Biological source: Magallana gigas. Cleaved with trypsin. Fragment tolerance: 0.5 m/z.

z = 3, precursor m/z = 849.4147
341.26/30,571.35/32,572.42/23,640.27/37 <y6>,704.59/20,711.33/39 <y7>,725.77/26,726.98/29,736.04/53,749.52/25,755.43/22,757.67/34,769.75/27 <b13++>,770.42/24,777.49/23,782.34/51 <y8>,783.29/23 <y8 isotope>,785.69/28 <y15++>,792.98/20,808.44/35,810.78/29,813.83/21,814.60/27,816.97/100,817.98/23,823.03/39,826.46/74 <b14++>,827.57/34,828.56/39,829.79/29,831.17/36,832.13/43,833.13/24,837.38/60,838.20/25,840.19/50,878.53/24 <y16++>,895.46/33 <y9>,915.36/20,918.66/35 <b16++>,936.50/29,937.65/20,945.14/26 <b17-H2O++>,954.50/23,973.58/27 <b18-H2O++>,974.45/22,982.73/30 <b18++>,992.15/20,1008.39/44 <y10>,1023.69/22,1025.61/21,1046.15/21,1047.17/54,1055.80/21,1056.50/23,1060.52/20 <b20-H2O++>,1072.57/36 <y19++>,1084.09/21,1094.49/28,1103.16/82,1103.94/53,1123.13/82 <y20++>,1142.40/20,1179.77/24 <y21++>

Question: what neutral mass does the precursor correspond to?
Result 2545.222 Da; calc: (m/z − 1.00728) × 3.

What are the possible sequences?
STITC[Carbamidomethyl]LDWHPNNVLIAAGSSDFK 99%